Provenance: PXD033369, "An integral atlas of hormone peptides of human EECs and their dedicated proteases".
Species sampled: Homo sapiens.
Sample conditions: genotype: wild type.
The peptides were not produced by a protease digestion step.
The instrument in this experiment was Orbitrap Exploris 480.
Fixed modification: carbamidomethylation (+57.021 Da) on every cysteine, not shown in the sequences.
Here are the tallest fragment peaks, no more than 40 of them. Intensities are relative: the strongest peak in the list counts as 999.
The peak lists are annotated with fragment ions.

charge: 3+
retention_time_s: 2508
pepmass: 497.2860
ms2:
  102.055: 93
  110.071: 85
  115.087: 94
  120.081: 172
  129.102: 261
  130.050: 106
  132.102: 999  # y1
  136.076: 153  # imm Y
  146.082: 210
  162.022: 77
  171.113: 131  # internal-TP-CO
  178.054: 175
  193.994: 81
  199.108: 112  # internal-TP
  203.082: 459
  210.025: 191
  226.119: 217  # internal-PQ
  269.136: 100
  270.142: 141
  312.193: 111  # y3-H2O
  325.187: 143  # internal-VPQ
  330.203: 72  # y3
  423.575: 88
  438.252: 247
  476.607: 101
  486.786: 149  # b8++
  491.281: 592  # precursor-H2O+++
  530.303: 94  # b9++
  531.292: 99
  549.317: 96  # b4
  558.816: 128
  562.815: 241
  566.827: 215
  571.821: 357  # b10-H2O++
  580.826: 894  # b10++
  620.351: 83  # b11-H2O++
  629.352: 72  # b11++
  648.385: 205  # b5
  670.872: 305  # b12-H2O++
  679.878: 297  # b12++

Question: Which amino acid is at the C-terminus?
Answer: Residue: leucine or isoleucine (L/I).

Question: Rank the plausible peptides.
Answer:
1. YTRKVPQVSTPTL	99%

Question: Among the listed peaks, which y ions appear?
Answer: y1 and y3.

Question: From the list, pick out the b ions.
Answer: b4, b5, b8, b9, b10, b11 and b12.

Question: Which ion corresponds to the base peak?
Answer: m/z 132.102 represents y1, namely the last residue (L), charge 1+.

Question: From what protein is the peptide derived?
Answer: Albumin (ALB, P02769, Bos taurus), residues 434 to 446.